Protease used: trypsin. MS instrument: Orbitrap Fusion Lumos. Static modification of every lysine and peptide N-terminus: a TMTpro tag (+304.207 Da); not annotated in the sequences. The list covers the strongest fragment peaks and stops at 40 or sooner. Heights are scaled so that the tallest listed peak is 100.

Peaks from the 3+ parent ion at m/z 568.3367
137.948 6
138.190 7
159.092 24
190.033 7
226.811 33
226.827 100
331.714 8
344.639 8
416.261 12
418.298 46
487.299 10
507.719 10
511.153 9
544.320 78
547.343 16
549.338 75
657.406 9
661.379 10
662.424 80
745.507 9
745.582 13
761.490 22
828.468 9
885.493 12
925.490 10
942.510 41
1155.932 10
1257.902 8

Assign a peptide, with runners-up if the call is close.
IMLVGGGNIGAGLAR, high, 99%

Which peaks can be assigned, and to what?
y4+ at 416.261 | b1+ at 418.298 | y5+ at 487.299 | y6+ at 544.320 | b2+ at 549.338 | y7+ at 657.406 | b3+ at 662.424 | b4+ at 761.490 | y9+ at 828.468 | y10+ at 885.493 | y11-NH3+ at 925.490 | y11+ at 942.510

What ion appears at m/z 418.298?
m/z 418.298 is due to b1+, that is, the first residue (I), charge 1+.

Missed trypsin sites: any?
None were missed.